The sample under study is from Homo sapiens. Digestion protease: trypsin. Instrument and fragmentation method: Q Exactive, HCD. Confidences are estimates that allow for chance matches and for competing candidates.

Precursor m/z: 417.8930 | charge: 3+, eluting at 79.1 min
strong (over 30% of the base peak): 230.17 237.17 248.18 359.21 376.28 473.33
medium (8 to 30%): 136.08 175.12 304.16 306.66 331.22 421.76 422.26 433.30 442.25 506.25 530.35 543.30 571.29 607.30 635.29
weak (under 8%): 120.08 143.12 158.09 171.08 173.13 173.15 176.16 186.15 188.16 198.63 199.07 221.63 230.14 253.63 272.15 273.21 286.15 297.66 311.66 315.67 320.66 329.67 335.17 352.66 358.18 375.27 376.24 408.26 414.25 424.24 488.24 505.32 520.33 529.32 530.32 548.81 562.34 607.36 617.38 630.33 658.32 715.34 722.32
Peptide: (tmt)-EM(ox)ESGPK(tmt)
Estimated confidence: high, 99%
Mods: a TMT 6/10/11-plex tag on the N-terminus, oxidation on M2 and a TMT 6/10/11-plex tag on K7
Elemental formula: C47[13C]8H92N10[15N]2O18S
Share of listed intensity explained: 62%
Bonds covered: 6 of 6
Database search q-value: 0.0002
Species: Homo sapiens
Observed mass: 1250.657 Da
Stretches of unproven order: none
Fragment assignments: 230.17 = whole tag, 237.17 = y2²⁺, 331.22 = a1, 359.21 = b1, 376.28 = y1, 442.25 = b2-CH4SO, 473.33 = y2, 488.24 = b2-H2O, 506.25 = b2, 530.35 = y3, 571.29 = b3-CH4SO, 607.30 = a3, 617.38 = y4, 635.29 = b3, 658.32 = b4-CH4SO, 715.34 = b5-CH4SO, 722.32 = b4